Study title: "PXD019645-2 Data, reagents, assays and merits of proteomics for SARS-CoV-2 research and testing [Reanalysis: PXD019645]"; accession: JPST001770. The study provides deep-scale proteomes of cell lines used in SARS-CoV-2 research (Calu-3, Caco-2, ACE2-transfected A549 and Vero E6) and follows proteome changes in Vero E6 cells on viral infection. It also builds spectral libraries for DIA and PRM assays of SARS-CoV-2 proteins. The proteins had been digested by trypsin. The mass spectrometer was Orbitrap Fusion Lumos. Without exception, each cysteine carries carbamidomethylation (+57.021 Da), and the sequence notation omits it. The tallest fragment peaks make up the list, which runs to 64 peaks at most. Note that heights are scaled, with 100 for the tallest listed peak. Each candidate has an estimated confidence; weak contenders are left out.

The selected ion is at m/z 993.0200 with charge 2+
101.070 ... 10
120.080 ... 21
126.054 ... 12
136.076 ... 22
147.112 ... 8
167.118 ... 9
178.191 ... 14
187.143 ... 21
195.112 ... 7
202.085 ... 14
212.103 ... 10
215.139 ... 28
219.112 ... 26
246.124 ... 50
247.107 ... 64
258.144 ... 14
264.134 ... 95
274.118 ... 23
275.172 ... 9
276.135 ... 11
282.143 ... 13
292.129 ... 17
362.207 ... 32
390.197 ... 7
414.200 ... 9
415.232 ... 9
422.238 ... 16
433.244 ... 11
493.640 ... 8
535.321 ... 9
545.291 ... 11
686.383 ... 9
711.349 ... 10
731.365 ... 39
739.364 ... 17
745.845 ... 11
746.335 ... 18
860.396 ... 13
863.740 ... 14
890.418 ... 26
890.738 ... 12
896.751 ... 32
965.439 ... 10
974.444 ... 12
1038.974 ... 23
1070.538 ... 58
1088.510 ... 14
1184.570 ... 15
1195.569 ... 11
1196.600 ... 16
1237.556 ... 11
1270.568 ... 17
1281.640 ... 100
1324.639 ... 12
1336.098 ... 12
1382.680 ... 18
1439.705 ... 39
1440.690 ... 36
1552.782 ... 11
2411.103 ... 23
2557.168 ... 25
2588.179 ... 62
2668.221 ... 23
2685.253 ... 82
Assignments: 545.291 (y4), 731.365 (y6), 860.396 (y7), 1070.538 (y9), 1184.570 (y10), 1281.640 (y11), 1382.680 (y12), 1439.705 (y13), 1552.782 (y14), 215.139 (b2), 362.207 (b3), 433.244 (b4), 711.349 (y13-H2O²⁺), 415.232 (b4-H2O), 686.383 (b7-H2O), 187.143 (a2), 422.238 (internal PNPL), 101.070 (imm Q), 120.080 (imm F)
ID: TLFALGTPNPLEGEELQR
ID confidence: very strong, 99%
Lower-ranked matches: -
Modifications: none
Calculated monoisotopic mass: 1984.0266 Da
Error: -0.6 ppm
Intensity explained: 33%
Backbone bonds with an ion: 11 of 17
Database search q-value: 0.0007
Precursor neutral mass: 1984.025 Da